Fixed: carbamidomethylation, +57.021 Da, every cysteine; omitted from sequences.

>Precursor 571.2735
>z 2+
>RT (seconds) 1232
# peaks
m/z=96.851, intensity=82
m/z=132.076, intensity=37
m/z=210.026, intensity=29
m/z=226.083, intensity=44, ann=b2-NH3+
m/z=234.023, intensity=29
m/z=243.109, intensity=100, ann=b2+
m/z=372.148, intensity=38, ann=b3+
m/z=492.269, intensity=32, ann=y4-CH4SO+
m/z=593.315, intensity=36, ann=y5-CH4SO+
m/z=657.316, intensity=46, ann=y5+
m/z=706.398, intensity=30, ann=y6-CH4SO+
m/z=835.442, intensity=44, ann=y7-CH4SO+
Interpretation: NQEITPHM(ox)R [85%]
Elemental formula: C46H76N16O16S
Monoisotopic mass: 1140.5346 Da
Precursor mass error: -1.9 ppm
Explained intensity: 68%
Order taken from the database: N1-Q2, T5-R9

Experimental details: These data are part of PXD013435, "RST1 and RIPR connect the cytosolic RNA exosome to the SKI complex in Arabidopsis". The analysed material came from Arabidopsis thaliana. Sample conditions: strain: Col-0; material: flower buds. Proteolysis: trypsin. The spectra were recorded on Q Exactive.